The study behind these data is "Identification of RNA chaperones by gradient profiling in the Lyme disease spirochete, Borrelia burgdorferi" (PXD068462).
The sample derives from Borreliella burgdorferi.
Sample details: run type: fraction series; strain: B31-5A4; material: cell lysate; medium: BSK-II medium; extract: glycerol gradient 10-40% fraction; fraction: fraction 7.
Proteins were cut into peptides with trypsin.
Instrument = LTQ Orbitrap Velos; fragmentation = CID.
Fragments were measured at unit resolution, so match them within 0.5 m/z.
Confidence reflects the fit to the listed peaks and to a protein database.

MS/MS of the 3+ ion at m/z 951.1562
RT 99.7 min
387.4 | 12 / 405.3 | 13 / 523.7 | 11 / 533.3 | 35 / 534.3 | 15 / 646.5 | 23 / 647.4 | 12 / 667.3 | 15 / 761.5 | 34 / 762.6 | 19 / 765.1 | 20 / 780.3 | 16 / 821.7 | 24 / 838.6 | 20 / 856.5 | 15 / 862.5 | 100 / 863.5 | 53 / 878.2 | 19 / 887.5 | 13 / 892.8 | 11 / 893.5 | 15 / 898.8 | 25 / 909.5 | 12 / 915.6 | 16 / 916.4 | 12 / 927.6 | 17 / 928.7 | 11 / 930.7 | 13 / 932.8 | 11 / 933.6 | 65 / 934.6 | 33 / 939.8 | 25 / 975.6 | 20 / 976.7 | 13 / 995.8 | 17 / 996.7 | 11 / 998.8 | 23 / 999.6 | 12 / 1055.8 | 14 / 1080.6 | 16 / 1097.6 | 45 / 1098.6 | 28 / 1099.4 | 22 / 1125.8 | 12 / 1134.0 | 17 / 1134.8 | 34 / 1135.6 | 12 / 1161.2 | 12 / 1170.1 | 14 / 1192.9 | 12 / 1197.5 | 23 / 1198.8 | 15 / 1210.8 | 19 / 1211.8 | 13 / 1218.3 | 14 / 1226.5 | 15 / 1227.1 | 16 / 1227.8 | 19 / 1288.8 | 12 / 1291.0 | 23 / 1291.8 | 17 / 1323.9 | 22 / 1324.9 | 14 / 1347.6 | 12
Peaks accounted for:
* 405.3 = y3
* 533.3 = y4
* 646.5 = y5
* 761.5 = y6
* 862.5 = y7
* 975.6 = y8
* 1197.5 = y10
* 765.1 = y13++
* 821.7 = y14++
* 878.2 = y15++
* 998.8 = y18++
* 1291.0 = y24++
* 856.5 = b9
* 927.6 = b10
* 1097.6 = b12
* 1210.8 = b13
* 1323.9 = b14
* 995.8 = b20++
* 1288.8 = b25++
* 909.5 = b10-H2O
* 1080.6 = b12-NH3
* 534.3 = y4 isotope
* 647.4 = y5 isotope
* 762.6 = y6 isotope
* 863.5 = y7 isotope
* 928.7 = b10 isotope
* 976.7 = y8 isotope
* 1211.8 = b13 isotope
* 1324.9 = b14 isotope
Candidates:
  SALQNAASIAGLLLTTEC(triox)AITDIKEEK | high, 85%
  something unlisted | very low, 15%
Theoretical neutral mass: 2850.4532 Da
Precursor error: -2.3 ppm
Share of listed intensity explained: 52%
From protein: Chaperonin GroEL (groEL, P0C923)
Position in protein: 502-528
Protein's organism: Borreliella burgdorferi
Neutral mass: 2850.447 Da